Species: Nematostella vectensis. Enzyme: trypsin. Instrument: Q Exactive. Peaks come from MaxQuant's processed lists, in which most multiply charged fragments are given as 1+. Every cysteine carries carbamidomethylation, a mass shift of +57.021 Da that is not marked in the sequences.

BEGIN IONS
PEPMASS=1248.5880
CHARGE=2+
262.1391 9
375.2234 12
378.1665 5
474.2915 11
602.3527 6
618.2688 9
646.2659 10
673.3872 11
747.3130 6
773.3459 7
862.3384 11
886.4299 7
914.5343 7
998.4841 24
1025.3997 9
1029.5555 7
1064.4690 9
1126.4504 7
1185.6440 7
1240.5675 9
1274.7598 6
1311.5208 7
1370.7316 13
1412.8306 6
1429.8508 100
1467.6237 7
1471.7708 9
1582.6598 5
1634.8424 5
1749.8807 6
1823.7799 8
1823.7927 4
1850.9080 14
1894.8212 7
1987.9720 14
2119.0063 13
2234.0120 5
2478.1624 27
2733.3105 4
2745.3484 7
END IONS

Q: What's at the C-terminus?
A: K (lysine).

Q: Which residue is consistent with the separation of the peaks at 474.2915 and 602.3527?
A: The gap amounts to 128.0612; the matching residue is glutamine (Q) at residue mass 128.0586.

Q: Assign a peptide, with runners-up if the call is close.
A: YVDMHTDYTGQGVDQLAQVIDK
Confidence: 0.99
Alternative assignments: none

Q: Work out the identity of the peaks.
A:
y2: 262.1391
y3: 375.2234
b3: 378.1665
y4: 474.2915
y5: 602.3527
a5: 618.2688
b5: 646.2659
y6: 673.3872
b6: 747.3130
b7: 862.3384
y8: 914.5343
b8: 1025.3997
y9: 1029.5555
b9: 1126.4504
y11: 1185.6440
b11: 1311.5208
y13: 1370.7316
b13: 1467.6237
y14: 1471.7708
b14: 1582.6598
y15: 1634.8424
y16: 1749.8807
b16: 1823.7927
y17: 1850.9080
b17: 1894.8212
y18: 1987.9720
y19: 2119.0063
y20: 2234.0120

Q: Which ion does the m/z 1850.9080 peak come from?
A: It is y17 at m/z 1850.9080: the last 17 residues (TDYTGQGVDQLAQVIDK), charge 1+.

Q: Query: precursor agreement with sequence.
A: The calculated m/z is 1248.5892, so the error is -1.0 ppm.

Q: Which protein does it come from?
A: Thymidylate synthase (NEMVEDRAFT_v1g227987, A7RH38), residues 139 to 160.